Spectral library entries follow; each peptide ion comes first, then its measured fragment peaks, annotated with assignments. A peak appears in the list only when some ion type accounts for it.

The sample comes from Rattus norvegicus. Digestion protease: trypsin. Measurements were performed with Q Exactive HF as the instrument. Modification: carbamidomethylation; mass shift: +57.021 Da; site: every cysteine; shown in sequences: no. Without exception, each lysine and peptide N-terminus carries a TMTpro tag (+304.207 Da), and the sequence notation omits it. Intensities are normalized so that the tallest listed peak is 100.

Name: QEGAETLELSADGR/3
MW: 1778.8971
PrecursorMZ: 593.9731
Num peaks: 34
158.092 10 y(1)-NH3
175.119 14 y(1)
187.144 15 TL-CO internal
201.087 6 AE internal
215.114 6 y(2)-NH3
215.139 16 TL internal
232.140 75 y(2)
243.134 10 LE internal
305.215 17 intact tag
330.141 7 y(3)-NH3
347.167 11 y(3)
418.205 18 y(4)
433.273 35 b(1)
505.237 73 y(5)
534.321 4 a(2)
562.316 35 b(2)
618.321 57 y(6)
619.337 100 b(3)
662.380 20 a(4)
672.363 4 b(4)-H2O
690.375 96 b(4)
729.353 20 y(7)-H2O
747.364 98 y(7)
791.422 10 a(5)
819.417 75 b(5)
860.447 34 y(8)
892.470 5 a(6)
902.454 72 b(6)-H2O
920.465 55 b(6)
961.495 22 y(9)
1015.538 7 b(7)-H2O
1033.550 6 b(7)
1090.538 5 y(10)
1162.592 10 b(8)
ID confidence: 99%